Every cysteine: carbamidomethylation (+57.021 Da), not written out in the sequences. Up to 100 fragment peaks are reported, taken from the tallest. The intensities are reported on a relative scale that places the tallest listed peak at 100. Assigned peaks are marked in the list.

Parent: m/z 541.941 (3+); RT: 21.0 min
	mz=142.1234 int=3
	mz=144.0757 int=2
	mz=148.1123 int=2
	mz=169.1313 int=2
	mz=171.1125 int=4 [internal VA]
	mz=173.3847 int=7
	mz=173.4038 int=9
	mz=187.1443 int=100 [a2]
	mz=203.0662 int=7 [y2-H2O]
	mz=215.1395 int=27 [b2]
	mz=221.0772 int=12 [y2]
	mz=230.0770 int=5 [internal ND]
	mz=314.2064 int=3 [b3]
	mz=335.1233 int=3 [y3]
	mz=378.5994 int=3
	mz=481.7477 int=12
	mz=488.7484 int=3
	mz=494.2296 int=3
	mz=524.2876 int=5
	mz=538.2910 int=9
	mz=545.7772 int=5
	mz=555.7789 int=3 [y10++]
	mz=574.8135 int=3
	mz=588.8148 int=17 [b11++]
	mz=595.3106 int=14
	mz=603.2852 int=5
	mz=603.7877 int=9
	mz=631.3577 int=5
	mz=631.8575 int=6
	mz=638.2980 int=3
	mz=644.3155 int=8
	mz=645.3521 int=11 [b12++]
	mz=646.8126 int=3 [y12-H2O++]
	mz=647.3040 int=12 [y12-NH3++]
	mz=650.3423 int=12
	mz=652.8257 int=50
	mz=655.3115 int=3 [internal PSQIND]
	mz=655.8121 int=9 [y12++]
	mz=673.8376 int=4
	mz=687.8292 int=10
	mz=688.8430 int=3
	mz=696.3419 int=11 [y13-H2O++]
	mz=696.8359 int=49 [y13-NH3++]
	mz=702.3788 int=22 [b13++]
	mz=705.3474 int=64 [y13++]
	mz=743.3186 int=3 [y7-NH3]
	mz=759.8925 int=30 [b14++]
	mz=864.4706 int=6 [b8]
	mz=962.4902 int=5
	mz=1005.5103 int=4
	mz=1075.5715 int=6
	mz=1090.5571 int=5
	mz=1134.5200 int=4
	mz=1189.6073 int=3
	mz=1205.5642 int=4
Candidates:
1) TIVAEGHRPSQINDS | very high
PTMs: none; Elemental formula: C67H110N22O25; Theoretical neutral mass: 1622.8012 Da; Matched intensity: 64%; Cleavages seen: 8 of 14; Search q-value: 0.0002; Protein's organism: Ferrimicrobium acidiphilum; Peptide ends: one end was not made by the enzyme; Order not fixed by the main ion series: T1-I2, A4-E5, G6-R8, P9-Q11

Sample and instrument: The material is from Ferrimicrobium acidiphilum DSM 19497. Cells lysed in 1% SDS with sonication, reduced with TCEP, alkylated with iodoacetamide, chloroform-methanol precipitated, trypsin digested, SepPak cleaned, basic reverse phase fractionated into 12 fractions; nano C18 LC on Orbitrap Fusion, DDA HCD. Sample details: run type: fraction series; strain: DSM 19497; material: cells; fraction: basic reverse phase fraction 04. The proteins underwent trypsin digestion. The mass spectrometer used was Orbitrap Fusion, with HCD as the fragmentation method.